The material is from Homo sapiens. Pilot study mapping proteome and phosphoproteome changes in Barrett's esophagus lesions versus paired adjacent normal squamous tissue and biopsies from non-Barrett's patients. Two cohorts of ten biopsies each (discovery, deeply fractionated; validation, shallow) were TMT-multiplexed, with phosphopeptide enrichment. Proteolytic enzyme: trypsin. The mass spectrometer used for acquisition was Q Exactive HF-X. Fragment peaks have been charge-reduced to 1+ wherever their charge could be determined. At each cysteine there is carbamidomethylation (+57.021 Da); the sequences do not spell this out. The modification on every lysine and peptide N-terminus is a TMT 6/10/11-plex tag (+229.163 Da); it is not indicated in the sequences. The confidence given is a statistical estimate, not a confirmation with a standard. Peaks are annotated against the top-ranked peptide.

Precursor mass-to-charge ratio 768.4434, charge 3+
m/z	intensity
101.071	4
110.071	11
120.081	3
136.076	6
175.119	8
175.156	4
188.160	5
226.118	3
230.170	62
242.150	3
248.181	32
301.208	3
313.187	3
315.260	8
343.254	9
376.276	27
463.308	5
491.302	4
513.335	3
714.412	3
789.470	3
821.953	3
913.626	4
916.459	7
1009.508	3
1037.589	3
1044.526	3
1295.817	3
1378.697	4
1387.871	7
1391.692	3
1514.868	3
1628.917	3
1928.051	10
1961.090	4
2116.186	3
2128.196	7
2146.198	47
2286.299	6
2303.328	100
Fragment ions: 376.28: y1 +K | 491.30: y2 +D | 789.47: y5 +NAI | 1387.87: y8 +QIK | 1961.09: y14 | 343.25: b1 +L | 916.46: b7 | 1044.53: b8 +Q | 1514.87: b10 +IK | 1628.92: b11 +N | 1928.05: b14 +AID | 315.26: a1 | 2303.33: p | 101.07: imm(Q) | 230.17: whole tag
Possible sequences: {"LGGSQEDQIKNAIDK": "99%"}
PTMs: only the fixed ones | Formula: C91[13C]12H174N23[15N]3O32 | Calculated mass: 2302.3101 Da | Mass error: -0.8 ppm | Bonds covered: 7 of 14